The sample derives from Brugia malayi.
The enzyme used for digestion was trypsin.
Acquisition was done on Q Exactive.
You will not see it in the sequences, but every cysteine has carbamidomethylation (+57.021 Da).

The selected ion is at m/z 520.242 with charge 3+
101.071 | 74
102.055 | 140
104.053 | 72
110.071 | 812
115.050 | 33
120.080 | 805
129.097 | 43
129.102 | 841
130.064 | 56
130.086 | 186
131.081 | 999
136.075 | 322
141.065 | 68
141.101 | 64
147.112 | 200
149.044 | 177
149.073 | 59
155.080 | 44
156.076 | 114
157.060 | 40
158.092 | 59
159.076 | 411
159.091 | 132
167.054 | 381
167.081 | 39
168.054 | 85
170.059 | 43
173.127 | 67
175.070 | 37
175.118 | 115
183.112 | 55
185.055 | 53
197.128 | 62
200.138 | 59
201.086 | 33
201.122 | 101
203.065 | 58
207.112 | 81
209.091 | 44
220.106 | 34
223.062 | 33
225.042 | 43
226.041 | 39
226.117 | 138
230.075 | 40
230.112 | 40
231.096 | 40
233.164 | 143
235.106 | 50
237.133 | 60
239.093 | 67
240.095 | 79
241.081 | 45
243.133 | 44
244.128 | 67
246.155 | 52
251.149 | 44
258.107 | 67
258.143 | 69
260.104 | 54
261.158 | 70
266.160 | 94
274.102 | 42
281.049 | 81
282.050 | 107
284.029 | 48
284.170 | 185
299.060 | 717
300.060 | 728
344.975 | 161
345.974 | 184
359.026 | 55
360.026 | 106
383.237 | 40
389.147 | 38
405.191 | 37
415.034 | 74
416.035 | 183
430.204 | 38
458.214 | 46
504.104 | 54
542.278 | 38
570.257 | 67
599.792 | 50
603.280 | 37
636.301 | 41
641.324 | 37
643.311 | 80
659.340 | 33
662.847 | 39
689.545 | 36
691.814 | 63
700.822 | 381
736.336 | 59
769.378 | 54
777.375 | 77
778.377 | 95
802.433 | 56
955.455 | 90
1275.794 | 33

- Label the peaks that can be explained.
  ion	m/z
a2	131.081
y1-H2O	129.102
imm(H)	110.071
b2	159.076
y11²⁺	700.822
y1	147.112
y1-NH3	130.086
y2	284.170
imm(E)	102.055
imm(W)	159.091
y2-H2O	266.160
y7	955.455
y10²⁺	643.311
imm(Q)	101.071
b2-H2O	141.065
y11-H2O²⁺	691.814
y12²⁺	736.336
y6	769.378
y9²⁺	599.792
b3	274.102
y3	383.237
DKW internal	430.204
y8²⁺	542.278
y5	641.324

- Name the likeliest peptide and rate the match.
  SADSDKWQEEVHK
Reliability: very high
Not ruled out: none close

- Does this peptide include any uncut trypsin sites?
  The number of missed sites is 1: after K6.

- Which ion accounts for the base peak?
  mz=131.081; ion=a2; description=the first 2 residues (SA), charge 1+, minus CO